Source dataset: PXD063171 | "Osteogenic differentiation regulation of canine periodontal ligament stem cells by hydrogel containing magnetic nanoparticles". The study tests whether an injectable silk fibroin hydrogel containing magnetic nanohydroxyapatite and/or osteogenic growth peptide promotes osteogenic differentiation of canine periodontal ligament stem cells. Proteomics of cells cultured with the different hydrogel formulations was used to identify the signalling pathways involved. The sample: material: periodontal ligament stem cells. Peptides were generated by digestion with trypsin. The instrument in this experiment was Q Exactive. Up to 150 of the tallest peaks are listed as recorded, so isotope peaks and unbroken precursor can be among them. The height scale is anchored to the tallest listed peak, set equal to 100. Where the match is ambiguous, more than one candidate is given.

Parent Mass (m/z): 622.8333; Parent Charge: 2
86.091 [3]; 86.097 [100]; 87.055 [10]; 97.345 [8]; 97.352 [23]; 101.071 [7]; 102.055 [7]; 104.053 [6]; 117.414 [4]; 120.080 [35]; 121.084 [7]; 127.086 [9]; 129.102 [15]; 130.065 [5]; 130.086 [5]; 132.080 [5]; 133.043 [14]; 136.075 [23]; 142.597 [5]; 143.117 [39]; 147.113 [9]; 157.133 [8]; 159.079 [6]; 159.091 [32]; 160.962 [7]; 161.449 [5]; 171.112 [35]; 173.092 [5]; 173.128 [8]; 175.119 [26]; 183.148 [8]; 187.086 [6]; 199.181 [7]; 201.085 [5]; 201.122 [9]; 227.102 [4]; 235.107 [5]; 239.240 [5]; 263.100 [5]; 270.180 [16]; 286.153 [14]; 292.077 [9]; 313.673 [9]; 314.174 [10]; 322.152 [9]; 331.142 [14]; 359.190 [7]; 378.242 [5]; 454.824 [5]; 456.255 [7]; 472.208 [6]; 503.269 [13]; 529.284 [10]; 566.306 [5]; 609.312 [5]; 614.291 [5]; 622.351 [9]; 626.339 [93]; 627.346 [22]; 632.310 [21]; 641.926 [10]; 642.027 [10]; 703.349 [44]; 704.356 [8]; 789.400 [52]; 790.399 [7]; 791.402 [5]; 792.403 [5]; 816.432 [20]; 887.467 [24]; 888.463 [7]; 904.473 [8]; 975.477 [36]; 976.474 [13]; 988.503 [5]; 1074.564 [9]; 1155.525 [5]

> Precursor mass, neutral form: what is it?
A neutral mass of 1243.652 Da follows from (m/z − 1.00728) × 2.

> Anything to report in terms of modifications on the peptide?
No, none to report.

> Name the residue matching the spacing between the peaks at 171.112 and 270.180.
Measured gap 99.068 versus residue mass 99.068: a match to valine (V).

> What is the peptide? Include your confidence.
* GIVWYPPWAR (prob. 99%)

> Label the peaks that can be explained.
86.097: imm L/I; 626.339: y(5); 789.400: y(6); 143.117: a(2); 975.477: y(7); 171.112: b(2); 159.091: imm W; 175.119: y(1); 136.075: imm Y; 627.346: y(5) isotope; 270.180: b(3); 286.153: VW internal; 976.474: y(7) isotope; 529.284: y(4); 313.673: y(5)(2+); 456.255: b(4); 790.399: y(6) isotope; 791.402: y(6) 2nd isotope; 609.312: y(5)-17; 792.403: y(6) 3rd isotope

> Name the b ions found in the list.
b2, b3 and b4.

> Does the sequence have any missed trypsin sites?
None.

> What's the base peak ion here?
For m/z 86.097, the assignment is imm L/I: the immonium ion of leucine or isoleucine.

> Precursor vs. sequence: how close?
A theoretical m/z of 622.8324 puts the error at +1.5 ppm.